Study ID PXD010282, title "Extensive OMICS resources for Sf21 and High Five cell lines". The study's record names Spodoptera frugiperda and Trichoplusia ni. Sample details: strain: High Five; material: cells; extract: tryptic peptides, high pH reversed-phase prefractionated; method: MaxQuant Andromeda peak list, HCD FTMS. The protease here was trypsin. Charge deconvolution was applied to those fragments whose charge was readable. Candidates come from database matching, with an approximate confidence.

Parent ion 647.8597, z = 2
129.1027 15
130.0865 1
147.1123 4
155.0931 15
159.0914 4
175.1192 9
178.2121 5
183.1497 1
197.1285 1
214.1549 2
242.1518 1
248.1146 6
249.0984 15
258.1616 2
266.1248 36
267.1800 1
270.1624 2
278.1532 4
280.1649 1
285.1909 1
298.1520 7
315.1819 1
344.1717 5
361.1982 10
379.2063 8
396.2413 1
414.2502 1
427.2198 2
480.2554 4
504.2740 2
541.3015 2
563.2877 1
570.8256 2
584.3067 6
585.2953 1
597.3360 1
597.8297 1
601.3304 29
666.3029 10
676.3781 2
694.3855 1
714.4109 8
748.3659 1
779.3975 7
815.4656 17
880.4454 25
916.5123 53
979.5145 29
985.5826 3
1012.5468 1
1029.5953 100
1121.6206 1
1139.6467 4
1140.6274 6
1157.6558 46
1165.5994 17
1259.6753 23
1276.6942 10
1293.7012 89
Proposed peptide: HQLTTLPSLER
Confidence: secure
PTMs: none
Calculated mass: 1293.7041 Da
Intensity explained: 56%
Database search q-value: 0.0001
Taxon: Trichoplusia ni
Observed mass: 1293.705 Da
Residues the ladder does not order: S8-E10
Explained peaks: y1 (175.12), int. QL-CO (214.15), int. QL (242.15), b2-H2O (248.11), b2-NH3 (249.10), b2 (266.12), b3-H2O (361.20), b3 (379.21), int. PSLE (427.22), b4 (480.26), y4 (504.27), b5-H2O (563.29), y10-NH3²⁺ (570.83), y5-NH3 (584.31), y5 (601.33), b6-H2O (676.38), b6 (694.39), y6 (714.41), y7 (815.47), y8 (916.51), y9 (1029.60), y10-H2O (1139.65), y10-NH3 (1140.63), y10 (1157.66)